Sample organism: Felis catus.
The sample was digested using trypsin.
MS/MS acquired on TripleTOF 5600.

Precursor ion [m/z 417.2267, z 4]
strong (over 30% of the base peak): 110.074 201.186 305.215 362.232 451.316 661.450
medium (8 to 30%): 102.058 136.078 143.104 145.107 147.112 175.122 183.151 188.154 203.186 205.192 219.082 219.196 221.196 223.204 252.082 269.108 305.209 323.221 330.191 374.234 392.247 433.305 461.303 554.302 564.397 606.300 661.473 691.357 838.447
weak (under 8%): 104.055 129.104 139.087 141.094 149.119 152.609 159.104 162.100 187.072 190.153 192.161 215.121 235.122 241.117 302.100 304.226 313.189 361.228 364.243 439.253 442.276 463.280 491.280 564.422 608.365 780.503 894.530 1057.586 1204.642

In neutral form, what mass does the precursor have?
The value is 1664.878 Da, the product of (m/z − 1.00728) and 4.

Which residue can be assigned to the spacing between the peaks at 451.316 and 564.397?
The match is leucine or isoleucine (L/I): gap 113.081, residue mass 113.084.

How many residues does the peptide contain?
Length: 9 residues.

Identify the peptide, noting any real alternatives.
{"(itraq8)-GEDMMHPLK(itraq8)": "high"}

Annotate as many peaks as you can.
305.209 whole tag, 362.232 b1, 433.305 y1-H2O, 451.316 y1, 463.280 a2, 564.397 y2, 606.300 b3, 661.450 y3, 780.503 y4-H2O

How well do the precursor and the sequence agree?
Calc. m/z 417.2283, error -3.8 ppm.